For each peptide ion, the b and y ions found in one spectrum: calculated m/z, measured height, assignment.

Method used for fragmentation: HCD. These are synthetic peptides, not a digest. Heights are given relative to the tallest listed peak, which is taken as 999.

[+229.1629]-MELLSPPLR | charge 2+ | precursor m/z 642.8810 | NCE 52
175.12 859 y1
288.20 40 y2
361.21 420 b1
385.26 70 y3
482.31 190 y4
490.25 999 b2
569.34 40 y5
603.34 500 b3
682.42 20 y6
716.42 150 b4
795.51 20 y7
803.45 60 b5
924.55 10 y8

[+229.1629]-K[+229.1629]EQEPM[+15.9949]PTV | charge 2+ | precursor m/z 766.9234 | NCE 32
219.13 110 y2
316.19 629 y3
463.22 40 y4
487.29 400 b4(2+)
535.82 290 b5(2+)
560.27 230 y5
587.43 60 b1
609.33 999 b6(2+)
657.86 50 b7(2+)
708.38 390 b8(2+)
716.47 80 b2
844.53 80 b3
973.57 549 b4
1070.62 40 b5
1217.66 230 b6
1314.71 20 b7

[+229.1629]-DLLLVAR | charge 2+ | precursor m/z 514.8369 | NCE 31
175.12 646 y1
345.20 235 b1
458.28 118 b2
571.37 411 b3
684.45 999 b4
783.52 529 b5
854.55 294 b6

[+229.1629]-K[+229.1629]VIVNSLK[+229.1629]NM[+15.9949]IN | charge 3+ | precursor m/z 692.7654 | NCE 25
133.06 118 y1
246.14 176 y2
343.75 235 b2(2+)
393.18 59 y3
400.29 940 b3(2+)
449.83 999 b4(2+)
506.85 411 b5(2+)
507.22 235 y4
532.80 118 y7(2+)
550.37 529 b6(2+)
589.82 118 y8(2+)
606.91 764 b7(2+)
785.54 705 b8(2+)
842.56 176 b9(2+)
864.48 235 y5
898.65 59 b4
916.08 118 b10(2+)
972.62 118 b11(2+)
977.57 59 y6
1064.60 59 y7
1178.64 118 y8
1277.71 118 y9

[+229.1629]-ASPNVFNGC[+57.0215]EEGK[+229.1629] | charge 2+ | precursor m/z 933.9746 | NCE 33
301.21 619 b1
376.28 210 y1
388.24 999 b2
433.30 629 y2
562.34 280 y3
599.34 230 b4
691.38 120 y4
698.40 400 b5
740.36 170 y11(2+)
783.87 50 y12(2+)
845.47 280 b6
851.41 90 y5
908.43 430 y6
959.51 200 b7
1016.54 60 b8
1022.48 360 y7
1169.55 440 y8
1176.57 60 b9
1268.61 90 y9
1305.61 50 b10
1434.65 60 b11
1479.71 310 y11
1566.74 110 y12

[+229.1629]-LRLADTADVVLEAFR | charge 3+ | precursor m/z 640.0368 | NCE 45
175.12 350 y1
250.18 150 b2(2+)
306.72 20 b3(2+)
322.19 40 y2
342.24 40 b4(2+)
343.25 80 b1
393.22 260 y3
399.76 509 b5(2+)
450.28 60 b6(2+)
485.80 50 b7(2+)
499.36 30 b2
522.27 140 y4
543.31 999 b8(2+)
592.85 240 b9(2+)
618.32 20 y11(2+)
635.35 230 y5
642.38 100 b10(2+)
683.48 20 b4
734.42 170 y6
798.50 100 b5
833.49 130 y7
899.55 20 b6
948.51 50 y8
970.59 20 b7
1019.55 20 y9
1085.62 170 b8
1120.60 40 y10
1184.68 30 b9
1283.75 10 b10

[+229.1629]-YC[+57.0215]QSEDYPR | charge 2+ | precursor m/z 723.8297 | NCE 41
175.12 490 y1
272.17 310 y2
393.23 240 b1
435.24 999 y3
550.26 120 y4
553.26 210 b2
679.30 20 y5
681.32 170 b3
766.34 50 y6
768.35 110 b4
894.40 40 y7
897.40 100 b5
1012.42 549 b6
1054.43 80 y8
1175.49 30 b7

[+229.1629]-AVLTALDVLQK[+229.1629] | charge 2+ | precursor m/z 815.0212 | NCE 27
301.21 569 b1
376.28 589 y1
400.28 859 b2
504.33 579 y2
513.36 869 b3
614.41 490 b4
617.42 500 y3
685.44 599 b5
716.49 999 y4
798.53 609 b6
831.51 719 y5
913.56 909 b7
944.60 490 y6
1012.62 400 b8
1015.63 440 y7
1116.68 629 y8
1125.71 430 b9
1229.77 639 y9
1253.77 220 b10
1328.84 360 y10